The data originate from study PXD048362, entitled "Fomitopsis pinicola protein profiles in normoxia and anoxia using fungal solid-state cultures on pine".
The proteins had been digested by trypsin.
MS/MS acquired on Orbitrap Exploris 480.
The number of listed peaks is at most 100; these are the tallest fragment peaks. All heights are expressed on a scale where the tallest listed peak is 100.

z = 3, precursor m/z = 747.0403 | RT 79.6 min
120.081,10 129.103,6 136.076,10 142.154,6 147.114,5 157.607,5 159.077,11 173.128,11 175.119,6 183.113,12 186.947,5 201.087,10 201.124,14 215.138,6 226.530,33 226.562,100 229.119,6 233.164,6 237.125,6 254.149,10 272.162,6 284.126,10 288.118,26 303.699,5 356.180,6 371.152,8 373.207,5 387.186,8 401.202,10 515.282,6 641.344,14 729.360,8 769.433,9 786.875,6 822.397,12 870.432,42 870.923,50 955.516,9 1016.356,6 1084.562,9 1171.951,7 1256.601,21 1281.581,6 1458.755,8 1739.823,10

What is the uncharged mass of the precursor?
M = (m/z − 1.00728) × 3 = 2238.099 Da.

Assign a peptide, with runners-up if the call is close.
ISAEVPADSLGDEWKGYVFR
Match confidence: 99%

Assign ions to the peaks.
175.119 → y1
641.344 → y5
769.433 → y6
955.516 → y7
1084.562 → y8
1256.601 → y10
1739.823 → y15
201.124 → b2
272.162 → b3
401.202 → b4
870.432 → b9
183.113 → b2-H2O
254.149 → b3-H2O
173.128 → a2
373.207 → a4
284.126 → PAD internal
288.118 → SAE internal
387.186 → SAEV internal
120.081 → imm(F)
136.076 → imm(Y)